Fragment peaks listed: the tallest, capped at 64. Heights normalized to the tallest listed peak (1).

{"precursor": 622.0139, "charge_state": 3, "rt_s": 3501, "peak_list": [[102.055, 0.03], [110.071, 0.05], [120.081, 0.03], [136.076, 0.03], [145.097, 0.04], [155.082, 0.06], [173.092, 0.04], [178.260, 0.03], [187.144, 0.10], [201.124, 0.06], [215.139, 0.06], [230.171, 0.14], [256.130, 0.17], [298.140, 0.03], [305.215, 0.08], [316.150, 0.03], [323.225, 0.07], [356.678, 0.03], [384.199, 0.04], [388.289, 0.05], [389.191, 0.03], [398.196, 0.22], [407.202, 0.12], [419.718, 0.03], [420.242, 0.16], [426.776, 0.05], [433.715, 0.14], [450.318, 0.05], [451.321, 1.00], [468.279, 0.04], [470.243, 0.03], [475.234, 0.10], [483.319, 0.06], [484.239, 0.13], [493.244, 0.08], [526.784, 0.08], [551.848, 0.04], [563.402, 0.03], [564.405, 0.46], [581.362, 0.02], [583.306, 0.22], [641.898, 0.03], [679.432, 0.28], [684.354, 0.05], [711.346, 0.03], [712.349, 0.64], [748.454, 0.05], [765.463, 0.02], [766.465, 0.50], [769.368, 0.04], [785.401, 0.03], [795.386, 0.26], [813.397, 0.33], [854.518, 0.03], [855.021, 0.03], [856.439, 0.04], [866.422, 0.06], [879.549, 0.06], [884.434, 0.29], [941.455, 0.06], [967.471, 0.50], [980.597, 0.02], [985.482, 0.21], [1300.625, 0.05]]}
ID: [TMTpro]-DYETATLSDIK[TMTpro] (99%)
Molecular formula: C70[13C]14H136N14[15N]4O28
Precursor mass error: +4.1 ppm
Organism: Mus musculus
Neutral mass: 1863.020 Da
Interpreted peaks:
- 102.055: immonium E
- 136.076: immonium Y
- 145.097: internal TA-CO
- 155.082: internal TA-H2O
- 173.092: internal TA
- 187.144: internal TL-CO
- 201.124: internal LS
- 215.139: internal TL
- 298.140: internal LSD-H2O
- 305.215: intact tag
- 316.150: internal LSD
- 420.242: b1
- 451.321: y1
- 564.405: y2
- 583.306: b2
- 679.432: y3
- 684.354: a3
- 712.349: b3
- 748.454: y4-H2O
- 766.465: y4
- 785.401: a4
- 795.386: b4-H2O
- 813.397: b4
- 856.439: a5
- 866.422: b5-H2O
- 879.549: y5
- 884.434: b5
- 967.471: b6-H2O
- 980.597: y6
- 985.482: b6
- 1300.625: b9

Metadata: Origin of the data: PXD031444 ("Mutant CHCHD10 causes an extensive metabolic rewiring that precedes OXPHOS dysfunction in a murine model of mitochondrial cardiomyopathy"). Sample organism: Mus musculus. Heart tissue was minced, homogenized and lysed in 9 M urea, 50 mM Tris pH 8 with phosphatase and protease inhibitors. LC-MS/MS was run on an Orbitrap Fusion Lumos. The sample: material: heart. The sample was digested using trypsin. Instrument used: Orbitrap Fusion Lumos. Fragmentation used: HCD.